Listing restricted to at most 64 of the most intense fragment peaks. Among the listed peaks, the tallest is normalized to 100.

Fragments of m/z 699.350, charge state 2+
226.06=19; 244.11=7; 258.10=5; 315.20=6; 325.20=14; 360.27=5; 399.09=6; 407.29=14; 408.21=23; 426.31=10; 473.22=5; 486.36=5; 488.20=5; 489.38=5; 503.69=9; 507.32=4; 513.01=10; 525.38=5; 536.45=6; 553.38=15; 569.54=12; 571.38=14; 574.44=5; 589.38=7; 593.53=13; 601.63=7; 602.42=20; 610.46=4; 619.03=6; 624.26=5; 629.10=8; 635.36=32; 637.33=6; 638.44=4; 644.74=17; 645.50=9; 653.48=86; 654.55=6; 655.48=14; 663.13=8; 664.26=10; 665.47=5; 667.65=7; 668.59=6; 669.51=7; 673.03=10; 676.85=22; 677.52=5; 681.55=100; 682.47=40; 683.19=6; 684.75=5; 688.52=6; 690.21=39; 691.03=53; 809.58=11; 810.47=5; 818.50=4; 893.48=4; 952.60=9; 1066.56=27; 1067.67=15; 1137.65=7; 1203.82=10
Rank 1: [Carbamidomethyl]-HHNTYVTNLNK
P(correct): 75%
Close rivals: H[Carbamidomethyl]HNTYVTNLNK 10%
Too few site-determining ions to place the modification firmly.
From protein: Superoxide dismutase [Mn] (sodA, P54375) | Location: 31-41 | Protein's organism: Bacillus subtilis
Assignments, taking the likeliest candidate:
226.06=19 ?; 244.11=7 ?; 258.10=5 ?; 315.20=6 ?; 325.20=14 ?; 360.27=5 ?; 399.09=6 ?; 407.29=14 ?; 408.21=23 ?; 426.31=10 y(7) 2+; 473.22=5 ?; 486.36=5 ?; 488.20=5 ?; 489.38=5 ?; 503.69=9 ?; 507.32=4 ?; 513.01=10 b(8) 2+; 525.38=5 ?; 536.45=6 ?; 553.38=15 ?; 569.54=12 b(9) 2+; 571.38=14 y(5)-H2O; 574.44=5 ?; 589.38=7 y(5); 593.53=13 y(10)-H2O 2+; 601.63=7 ?; 602.42=20 y(10) 2+; 610.46=4 ?; 619.03=6 ?; 624.26=5 ?; 629.10=8 ?; 635.36=32 ?; 637.33=6 ?; 638.44=4 ?; 644.74=17 ?; 645.50=9 ?; 653.48=86 ?; 654.55=6 ?; 655.48=14 ?; 663.13=8 ?; 664.26=10 ?; 665.47=5 ?; 667.65=7 ?; 668.59=6 ?; 669.51=7 ?; 673.03=10 ?; 676.85=22 ?; 677.52=5 ?; 681.55=100 ?; 682.47=40 ?; 683.19=6 ?; 684.75=5 ?; 688.52=6 y(6); 690.21=39 parent-H2O 2+; 691.03=53 ?; 809.58=11 b(6); 810.47=5 b(6) isotope; 818.50=4 ?; 893.48=4 b(7)-NH3; 952.60=9 y(8); 1066.56=27 y(9); 1067.67=15 y(9) isotope; 1137.65=7 b(9); 1203.82=10 y(10)

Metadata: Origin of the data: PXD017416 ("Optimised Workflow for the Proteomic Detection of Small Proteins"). Taxon: Bacillus subtilis subsp. subtilis str. 168. Recorded for this sample: strain: 168 trp+; material: cells; extract: trypsin digest; method: LTQ Orbitrap Elite, CID. Cleavage enzyme: trypsin. Fragmentation type: CID. The fragment scans are low resolution (about ±0.5 m/z).